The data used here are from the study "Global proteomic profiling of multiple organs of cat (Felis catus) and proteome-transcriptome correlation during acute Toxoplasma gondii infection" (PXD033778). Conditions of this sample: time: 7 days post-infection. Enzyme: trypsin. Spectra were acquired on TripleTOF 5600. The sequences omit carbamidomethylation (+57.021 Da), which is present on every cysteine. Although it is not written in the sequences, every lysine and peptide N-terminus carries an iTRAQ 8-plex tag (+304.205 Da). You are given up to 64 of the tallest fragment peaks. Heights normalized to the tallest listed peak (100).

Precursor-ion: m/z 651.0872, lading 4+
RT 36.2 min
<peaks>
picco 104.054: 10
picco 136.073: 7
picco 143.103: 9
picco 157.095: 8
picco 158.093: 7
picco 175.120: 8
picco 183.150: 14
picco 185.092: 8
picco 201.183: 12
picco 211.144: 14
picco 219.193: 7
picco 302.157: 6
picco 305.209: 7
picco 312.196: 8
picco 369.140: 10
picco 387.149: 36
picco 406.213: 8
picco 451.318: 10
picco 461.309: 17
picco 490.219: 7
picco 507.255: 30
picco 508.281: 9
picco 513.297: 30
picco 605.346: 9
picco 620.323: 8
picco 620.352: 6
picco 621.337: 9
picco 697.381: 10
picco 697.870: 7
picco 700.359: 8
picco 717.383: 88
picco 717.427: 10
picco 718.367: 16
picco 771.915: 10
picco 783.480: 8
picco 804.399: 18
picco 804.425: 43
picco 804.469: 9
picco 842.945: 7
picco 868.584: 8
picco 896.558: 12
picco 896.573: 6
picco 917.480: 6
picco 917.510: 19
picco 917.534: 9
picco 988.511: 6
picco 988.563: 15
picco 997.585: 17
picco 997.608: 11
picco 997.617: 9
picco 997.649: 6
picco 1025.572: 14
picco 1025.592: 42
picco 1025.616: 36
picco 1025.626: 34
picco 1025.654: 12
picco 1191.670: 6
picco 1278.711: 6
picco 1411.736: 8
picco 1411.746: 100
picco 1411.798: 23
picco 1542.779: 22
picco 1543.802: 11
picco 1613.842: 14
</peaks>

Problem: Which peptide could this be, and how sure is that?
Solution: RPAGPLEPSSDMAALSPLTSSGR (high)

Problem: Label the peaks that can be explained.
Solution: 104.05: Imm-M, 158.09: y1-NH3, 175.12: y1, 183.15: internal-PL-CO, 185.09: internal-PS, 211.14: internal-PL, 302.16: y6-NH3²⁺, 387.15: internal-PSSD, 461.31: b1, 490.22: y5-NH3, 507.26: y5, 513.30: b7²⁺, 605.35: b9²⁺, 697.38: b11-H2O²⁺, 697.87: b11-NH3²⁺, 700.36: y7-NH3, 717.38: y7, 783.48: b5, 804.43: y8, 842.95: b14²⁺, 896.56: b6, 917.51: y9, 997.61: a7, 1025.62: b7, 1191.67: b9-H2O, 1278.71: b10-H2O, 1411.75: b11, 1542.78: b12, 1613.84: b13

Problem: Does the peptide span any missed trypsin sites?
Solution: None present.

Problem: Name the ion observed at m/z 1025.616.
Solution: m/z: 1025.616 | Ion: b7 | Description: the first 7 residues (RPAGPLE), charge 1+

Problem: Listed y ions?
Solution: y1, y5, y7, y8 and y9.

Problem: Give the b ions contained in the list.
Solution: b1, b5, b6, b7, b9, b11, b12, b13 and b14.